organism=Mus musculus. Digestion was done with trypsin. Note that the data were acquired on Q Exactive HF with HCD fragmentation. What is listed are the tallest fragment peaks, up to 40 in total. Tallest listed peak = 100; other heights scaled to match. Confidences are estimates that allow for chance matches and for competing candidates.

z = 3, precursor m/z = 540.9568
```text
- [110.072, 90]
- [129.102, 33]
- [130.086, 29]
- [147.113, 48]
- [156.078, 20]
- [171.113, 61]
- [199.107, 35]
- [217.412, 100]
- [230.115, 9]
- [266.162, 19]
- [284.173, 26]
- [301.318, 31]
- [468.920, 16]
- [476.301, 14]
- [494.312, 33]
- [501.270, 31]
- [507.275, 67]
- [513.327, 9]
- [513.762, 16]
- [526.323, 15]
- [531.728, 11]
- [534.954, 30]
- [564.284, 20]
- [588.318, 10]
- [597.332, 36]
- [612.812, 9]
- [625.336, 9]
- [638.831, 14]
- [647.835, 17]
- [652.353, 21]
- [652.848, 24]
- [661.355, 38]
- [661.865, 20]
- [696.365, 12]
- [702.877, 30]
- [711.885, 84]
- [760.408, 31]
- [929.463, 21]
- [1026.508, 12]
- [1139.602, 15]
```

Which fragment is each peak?
147.113: y1 +K
284.173: y2 +H
494.312: y4 +PL
597.332: y10++
661.355: y11++ +Q
711.885: y12++ +T
760.408: y13++ +P
507.275: y13+++
199.107: b2 +TP
564.284: b10++
612.812: b11++ +P
129.102: y1-H2O
130.086: y1-NH3
266.162: y2-H2O
476.301: y4-H2O
588.318: y10-H2O++
652.353: y11-H2O++
652.848: y11-NH3++
702.877: y12-H2O++
171.113: a2
534.954: parent-H2O+++
230.115: int TQ
110.072: Imm-H

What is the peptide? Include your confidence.
TPTQSYRHGVPLHK (very high)